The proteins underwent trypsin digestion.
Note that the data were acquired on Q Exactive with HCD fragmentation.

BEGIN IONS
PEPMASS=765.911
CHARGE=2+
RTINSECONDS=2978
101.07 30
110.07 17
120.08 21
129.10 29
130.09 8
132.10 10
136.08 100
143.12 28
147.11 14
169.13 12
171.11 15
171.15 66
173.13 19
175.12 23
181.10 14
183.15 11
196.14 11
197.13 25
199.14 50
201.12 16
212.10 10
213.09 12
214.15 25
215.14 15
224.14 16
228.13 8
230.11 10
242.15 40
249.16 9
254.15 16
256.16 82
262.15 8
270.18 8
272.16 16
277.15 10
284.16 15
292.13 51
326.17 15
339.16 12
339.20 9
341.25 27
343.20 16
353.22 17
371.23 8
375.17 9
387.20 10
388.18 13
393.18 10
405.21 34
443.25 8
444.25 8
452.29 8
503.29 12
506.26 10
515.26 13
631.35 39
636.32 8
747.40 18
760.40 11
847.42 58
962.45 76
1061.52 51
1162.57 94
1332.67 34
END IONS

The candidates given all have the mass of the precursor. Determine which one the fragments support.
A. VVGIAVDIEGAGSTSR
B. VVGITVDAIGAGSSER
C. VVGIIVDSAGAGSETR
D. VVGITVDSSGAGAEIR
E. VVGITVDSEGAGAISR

E - VVGITVDSEGAGAISR. Totals of matched b and y ions: 6 for A, 8 for B, 6 for C, 9 for D and 12 for E.

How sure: confident, 99%
Peak annotations: y1 +R = 175.12, y2 +S = 262.15, y5 +GAI = 503.29, y7 +GA = 631.35, y8 +E = 760.40, y9 +S = 847.42, y10 +D = 962.45, y11 +V = 1061.52, y12 +T = 1162.57, y14 +GI = 1332.67, b2 +VV = 199.14, b3 +G = 256.16, b5-H2O = 452.29, a2 = 171.15, int GI-CO = 143.12, int GI = 171.11, int TV-CO = 173.13, int IT-H2O = 197.13, int TV = 201.12, int IT = 215.14, int GAI = 242.15, int GIT-H2O = 254.15, int VGI = 270.18, int GIT = 272.16, int VGIT = 371.23